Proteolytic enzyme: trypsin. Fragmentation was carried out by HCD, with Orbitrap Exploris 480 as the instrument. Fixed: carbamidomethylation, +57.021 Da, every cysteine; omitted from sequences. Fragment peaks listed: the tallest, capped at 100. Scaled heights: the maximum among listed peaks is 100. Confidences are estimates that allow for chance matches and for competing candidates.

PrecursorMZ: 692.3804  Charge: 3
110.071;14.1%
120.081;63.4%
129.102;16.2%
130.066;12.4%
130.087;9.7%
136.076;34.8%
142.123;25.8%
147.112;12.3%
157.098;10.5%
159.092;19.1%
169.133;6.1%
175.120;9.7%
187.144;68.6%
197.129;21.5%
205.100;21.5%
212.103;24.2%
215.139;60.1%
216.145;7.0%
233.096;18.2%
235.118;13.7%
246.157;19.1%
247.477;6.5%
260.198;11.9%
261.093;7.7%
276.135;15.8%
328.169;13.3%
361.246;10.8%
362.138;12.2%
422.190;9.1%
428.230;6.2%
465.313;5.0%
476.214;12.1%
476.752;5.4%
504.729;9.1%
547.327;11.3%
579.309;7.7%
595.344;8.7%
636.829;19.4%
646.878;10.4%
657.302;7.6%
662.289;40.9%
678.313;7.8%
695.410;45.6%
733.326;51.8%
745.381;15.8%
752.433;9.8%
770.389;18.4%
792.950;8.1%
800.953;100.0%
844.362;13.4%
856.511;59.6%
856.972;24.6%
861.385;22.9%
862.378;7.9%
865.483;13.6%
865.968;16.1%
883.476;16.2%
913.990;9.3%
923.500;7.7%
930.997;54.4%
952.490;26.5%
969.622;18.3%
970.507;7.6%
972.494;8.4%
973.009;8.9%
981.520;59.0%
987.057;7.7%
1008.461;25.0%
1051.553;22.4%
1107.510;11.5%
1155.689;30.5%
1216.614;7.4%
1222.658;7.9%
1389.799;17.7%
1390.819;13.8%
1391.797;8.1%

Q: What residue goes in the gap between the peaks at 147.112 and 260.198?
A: The step is 113.086; leucine or isoleucine (L/I) has residue mass 113.084 and matches it.

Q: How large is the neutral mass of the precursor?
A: Multiplying (m/z − 1.00728) by 3 gives a neutral mass of 2074.119 Da.

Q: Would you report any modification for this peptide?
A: No, nothing to report.

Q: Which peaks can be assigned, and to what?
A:
ion	m/z
y1 +K	147.112
y2 +L	260.198
y3 +T	361.246
y4 +W	547.327
y8	969.622
y9 +W	1155.689
y10^2 +H	646.878
y11 +P	1389.799
y11^2	695.410
y12^2 +N	752.433
y13^2 +P	800.953
y14^2 +E	865.483
y15^2 +M	930.997
y16^2 +T	981.520
b2 +IT	215.139
y1-H2O	129.102
y1-NH3	130.087
y14-NH3^2	856.972
y16-H2O^2	972.494
y16-NH3^2	973.009
b2-H2O	197.129
b3-H2O	328.169
a2	187.144
internal TM-CO	205.100
internal PN	212.103
internal TM	233.096
internal PH	235.118
internal ME	261.093
internal TME	362.138
internal PNPHWL	745.381
immonium H	110.071
immonium W	159.092

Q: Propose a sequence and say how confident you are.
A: ITMEPNPHWLPVLWTLK
How sure: 99%
Further peaks fit a co-eluting peptide: FSDHVALLSVFQAWDDAR [z=3] - y1 175.120, y2 246.157, y4 476.214, b6 657.302, y5 662.289, y6 733.326, b7 770.389, y7 861.385, b8 883.476, b9 970.507, y8 1008.461